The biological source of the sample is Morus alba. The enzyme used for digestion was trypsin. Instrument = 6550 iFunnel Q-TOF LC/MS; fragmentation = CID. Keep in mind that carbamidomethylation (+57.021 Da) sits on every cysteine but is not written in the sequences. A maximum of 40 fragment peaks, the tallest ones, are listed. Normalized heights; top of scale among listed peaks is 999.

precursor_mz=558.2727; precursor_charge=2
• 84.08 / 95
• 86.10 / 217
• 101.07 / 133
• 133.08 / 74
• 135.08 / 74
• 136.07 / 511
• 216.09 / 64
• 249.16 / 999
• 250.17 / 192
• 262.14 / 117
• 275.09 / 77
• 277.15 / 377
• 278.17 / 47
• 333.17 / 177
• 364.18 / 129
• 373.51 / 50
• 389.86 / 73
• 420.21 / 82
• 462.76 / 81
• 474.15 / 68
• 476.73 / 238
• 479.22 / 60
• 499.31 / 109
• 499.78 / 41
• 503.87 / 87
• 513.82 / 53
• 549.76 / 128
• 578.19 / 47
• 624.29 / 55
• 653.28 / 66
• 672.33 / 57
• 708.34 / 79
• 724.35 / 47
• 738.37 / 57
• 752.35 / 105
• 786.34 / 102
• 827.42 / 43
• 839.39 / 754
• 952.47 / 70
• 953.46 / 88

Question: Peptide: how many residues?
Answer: 9 residues long.

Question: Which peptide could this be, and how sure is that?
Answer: YISQQYADK (confidence 0.99)

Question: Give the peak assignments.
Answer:
  262.14 y2
  333.17 y3
  624.29 y5
  752.35 y6
  839.39 y7
  952.47 y8
  476.73 y8 2+
  277.15 b2
  364.18 b3
  479.22 y4-NH3
  249.16 a2
  549.76 prec-NH3 2+
  216.09 internal SQ
  86.10 Imm-L/I
  101.07 Imm-Q
  136.07 Imm-Y

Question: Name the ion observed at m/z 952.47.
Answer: The peak at m/z 952.47 belongs to y8, i.e. the last 8 residues (ISQQYADK), charge 1+.

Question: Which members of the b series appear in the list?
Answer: b2 and b3.